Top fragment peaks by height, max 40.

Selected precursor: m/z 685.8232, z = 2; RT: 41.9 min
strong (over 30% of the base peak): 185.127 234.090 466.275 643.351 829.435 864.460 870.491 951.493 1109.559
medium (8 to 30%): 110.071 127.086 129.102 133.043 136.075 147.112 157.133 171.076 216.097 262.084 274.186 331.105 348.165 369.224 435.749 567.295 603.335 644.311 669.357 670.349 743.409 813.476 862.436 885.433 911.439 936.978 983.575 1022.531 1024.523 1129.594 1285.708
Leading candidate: C[Carbamidomethyl]TSASPTVC[Carbamidomethyl]FLK (99%)
Molecular formula: C58H95N15O19S2; Share of listed intensity explained: 34%; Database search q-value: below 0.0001; Measured neutral mass: 1369.632 Da; Peptide ends: one end was not made by the enzyme; Residues the ladder does not order: C1-T2, P6-V8, C9-L11
Labelled peaks: 129.102: y1-H2O, 133.043: a1, 147.112: y1, 234.090: a2, 262.084: b2, 331.105: b3-H2O, 567.295: y4, 864.460: y7, 951.493: y8, 1022.531: y9, 1109.559: y10

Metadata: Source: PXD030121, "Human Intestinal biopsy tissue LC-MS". This sample is of Homo sapiens origin. Sample conditions: material: colon biopsy tissue; clinical group: severe ulcerative colitis; treatment: none (no infliximab history). Digestion was done with trypsin. Instrument: Orbitrap Exploris 480; fragmentation: HCD.